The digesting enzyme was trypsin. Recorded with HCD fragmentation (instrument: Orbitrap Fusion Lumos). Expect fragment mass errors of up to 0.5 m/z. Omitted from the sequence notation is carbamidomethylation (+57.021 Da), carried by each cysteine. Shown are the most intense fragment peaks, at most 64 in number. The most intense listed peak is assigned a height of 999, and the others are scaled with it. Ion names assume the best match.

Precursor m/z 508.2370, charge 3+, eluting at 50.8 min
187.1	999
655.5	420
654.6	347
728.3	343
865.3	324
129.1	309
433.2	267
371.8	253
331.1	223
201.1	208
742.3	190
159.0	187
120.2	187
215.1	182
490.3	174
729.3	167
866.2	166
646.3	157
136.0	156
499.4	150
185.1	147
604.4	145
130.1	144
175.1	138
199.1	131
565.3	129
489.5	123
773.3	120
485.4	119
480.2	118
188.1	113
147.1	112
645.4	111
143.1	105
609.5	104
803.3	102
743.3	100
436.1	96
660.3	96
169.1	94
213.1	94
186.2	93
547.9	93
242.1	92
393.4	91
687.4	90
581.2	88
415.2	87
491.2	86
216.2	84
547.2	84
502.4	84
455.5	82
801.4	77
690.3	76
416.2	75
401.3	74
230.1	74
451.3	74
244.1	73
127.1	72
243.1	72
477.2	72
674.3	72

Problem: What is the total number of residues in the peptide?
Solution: Residue count: 12.

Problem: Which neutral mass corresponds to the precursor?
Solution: A neutral mass of 1521.689 Da follows from (m/z − 1.00728) × 3.

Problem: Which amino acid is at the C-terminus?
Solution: Arginine, symbol R.

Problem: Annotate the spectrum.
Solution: [(187.1, "a2"), (654.6, "y10++"), (728.3, "y5"), (865.3, "y6"), (433.2, "y6++"), (120.2, "imm F"), (215.1, "b2"), (729.3, "y5 iso1"), (866.2, "y6 iso1"), (136.0, "imm Y"), (604.4, "y9++"), (175.1, "y1"), (565.3, "y4"), (436.1, "y3"), (547.2, "y8++ or y4-H2O"), (502.4, "p-H2O+++")]

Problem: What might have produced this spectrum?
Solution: {"DVTNDIHYENFR": 0.99}

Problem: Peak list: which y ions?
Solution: y1, y3, y4, y5, y6, y9 and y10.